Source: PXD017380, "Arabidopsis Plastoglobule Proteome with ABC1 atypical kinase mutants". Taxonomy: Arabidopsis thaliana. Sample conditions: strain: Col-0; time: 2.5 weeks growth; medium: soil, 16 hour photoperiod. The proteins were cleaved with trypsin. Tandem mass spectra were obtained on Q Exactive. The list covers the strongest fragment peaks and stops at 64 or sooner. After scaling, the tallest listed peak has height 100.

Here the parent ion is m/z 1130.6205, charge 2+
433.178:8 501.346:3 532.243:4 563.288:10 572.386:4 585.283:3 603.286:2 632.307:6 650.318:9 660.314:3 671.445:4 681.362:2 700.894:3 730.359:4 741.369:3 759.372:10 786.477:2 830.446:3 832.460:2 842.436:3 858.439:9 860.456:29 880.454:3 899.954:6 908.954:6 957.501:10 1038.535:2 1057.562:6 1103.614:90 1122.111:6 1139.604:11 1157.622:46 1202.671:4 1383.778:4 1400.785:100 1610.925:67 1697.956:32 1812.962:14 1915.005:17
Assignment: FKATDSPLPTVPGYDVAGVVVK
How sure: very high
Molecular formula: C105H166N24O31 | Precursor error: +5.0 ppm | Matched intensity: 88% | Backbone bonds with an ion: 13 of 21 | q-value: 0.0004 | Observed mass: 2259.226 Da
Fragment annotation: 501.346 y5, 572.386 y6, 671.445 y7, 786.477 y8, 1103.614 y11, 1202.671 y12, 1400.785 y14, 700.894 y14^2+, 1610.925 y16, 1697.956 y17, 1812.962 y18, 563.288 b5, 650.318 b6, 860.456 b8, 957.501 b9, 1157.622 b11, 880.454 b17^2+, 908.954 b18^2+, 1057.562 b21^2+, 1383.778 y14-NH3, 632.307 b6-H2O, 842.436 b8-H2O, 1139.604 b11-H2O, 899.954 b18-H2O^2+, 832.460 a8, 1122.111 parent-NH3^2+, 532.243 int PGYDV